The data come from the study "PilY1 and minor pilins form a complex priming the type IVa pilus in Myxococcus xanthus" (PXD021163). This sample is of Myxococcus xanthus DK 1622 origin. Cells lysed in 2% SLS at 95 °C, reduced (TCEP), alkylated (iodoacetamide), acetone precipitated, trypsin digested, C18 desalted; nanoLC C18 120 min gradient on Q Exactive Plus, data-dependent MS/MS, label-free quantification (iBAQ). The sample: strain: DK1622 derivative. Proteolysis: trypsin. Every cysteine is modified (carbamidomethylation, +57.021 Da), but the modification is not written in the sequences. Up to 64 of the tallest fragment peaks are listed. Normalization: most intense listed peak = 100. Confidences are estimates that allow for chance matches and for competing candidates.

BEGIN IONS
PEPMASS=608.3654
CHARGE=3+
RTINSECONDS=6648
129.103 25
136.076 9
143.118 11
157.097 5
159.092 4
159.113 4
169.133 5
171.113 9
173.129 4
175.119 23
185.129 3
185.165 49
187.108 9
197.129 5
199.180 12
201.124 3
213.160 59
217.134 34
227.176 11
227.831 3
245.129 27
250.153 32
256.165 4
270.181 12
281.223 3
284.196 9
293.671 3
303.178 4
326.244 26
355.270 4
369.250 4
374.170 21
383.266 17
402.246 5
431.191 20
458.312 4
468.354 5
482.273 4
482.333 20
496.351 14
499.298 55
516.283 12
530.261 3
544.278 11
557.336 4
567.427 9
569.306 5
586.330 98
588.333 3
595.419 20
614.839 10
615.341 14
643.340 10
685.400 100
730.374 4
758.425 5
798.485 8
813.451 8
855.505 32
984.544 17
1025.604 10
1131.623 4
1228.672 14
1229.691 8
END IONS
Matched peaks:
175.119,y1
303.178,y2
402.246,y3
499.298,y4
250.153,y4 2+
586.330,y5
293.671,y5 2+
685.400,y6
798.485,y7
855.505,y8
984.544,y9
1131.623,y10
1228.672,y11
614.839,y11 2+
213.160,b2
326.244,b3
496.351,b5
595.419,b6
1025.604,b10
482.273,y4-NH3
569.306,y5-NH3
185.165,a2
468.354,a5
567.427,a6
129.103,GV-CO internal
143.118,LG-CO internal
157.097,GV internal
159.113,VS-CO internal
169.133,VP-CO internal
171.113,LG internal
187.108,VS internal
197.129,VP internal
199.180,LL-CO internal
217.134,PF-CO internal
227.176,LL internal
245.129,PF internal
270.181,LGV internal
284.196,LLG internal
374.170,PFE internal
383.266,LLGV internal
431.191,PFEG internal
544.278,PFEGI internal
615.341,y11 2+ M+1
Possible identities: {"VLLLGVPFEGIVSPVQR": "firm"}
Mods: none | Calculated monoisotopic mass: 1822.0717 Da | Error: +1.5 ppm | Share of listed intensity explained: 88% | Protein match: N-acetylmuramoyl-L-alanine amidase (MXAN_2814, Q1D8J2) | Measured neutral mass: 1822.074 Da | Residues whose order the peaks leave open: V1-L2, L4-G5